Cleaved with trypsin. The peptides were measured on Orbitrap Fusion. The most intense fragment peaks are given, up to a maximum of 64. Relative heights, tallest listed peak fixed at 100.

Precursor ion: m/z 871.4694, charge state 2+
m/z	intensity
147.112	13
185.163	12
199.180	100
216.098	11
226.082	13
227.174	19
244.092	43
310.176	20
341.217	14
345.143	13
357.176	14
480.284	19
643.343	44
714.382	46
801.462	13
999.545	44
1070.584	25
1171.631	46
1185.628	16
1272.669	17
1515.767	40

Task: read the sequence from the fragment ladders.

For the precursor at m/z 871.4694 in charge state 2+, the neutral mass is 1740.924 Da.

y series, read from the C-terminus, beginning at water plus a proton (19.018):
y1 147.112: +128.094 = K
y2 310.176: +163.064 = Y
y4 480.284: +170.108 = maybe A + V, or G + L/I; order not shown
y5 643.343: +163.059 = Y
y6 714.382: +71.039 = A
y ion 999.545: +285.163 = maybe E + R, or V + W; order not shown
y ion 1070.584: +71.039 = A
y ion 1171.631: +101.047 = T
y ion 1272.669: +101.038 = T
y ion 1515.767: +243.098 = maybe D + Q, or E + N, or G + W; order not shown
Delta (MH+ - last y): 226.16 = possibly L/I + L/I

b series, read from the N-terminus, starting from a proton (1.007):
b2 227.174: +226.167 = possibly L/I + L/I
b3 341.217: +114.043 = N

Joining the ladders at b 341.217 and y 1272.669: 129.05 = E

Together the steps give (226.167 Da)NETTA(285.163 Da)AY(170.108 Da)YK, with each open stretch written as its mass.

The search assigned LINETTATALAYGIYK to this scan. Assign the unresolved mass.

226.167: LI, 226.168 by calculation
285.163: TAL, 285.169 by calculation
170.108: GI, 170.106 by calculation
Its calculated mass is 1740.930 Da, and the precursor gives 1740.924.

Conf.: almost certain
Interpreted peaks: 199.180 is a2 | 1171.631 is y11 | 714.382 is y6 | 999.545 is y9 | 643.343 is y5 | 244.092 is int NE | 1515.767 is y14 | 1070.584 is y10 | 310.176 is y2 | 480.284 is y4 | 227.174 is b2 | 1272.669 is y12 | 357.176 is int INE | 341.217 is b3 | 226.082 is int NE-H2O | 147.112 is y1 | 216.098 is int NE-CO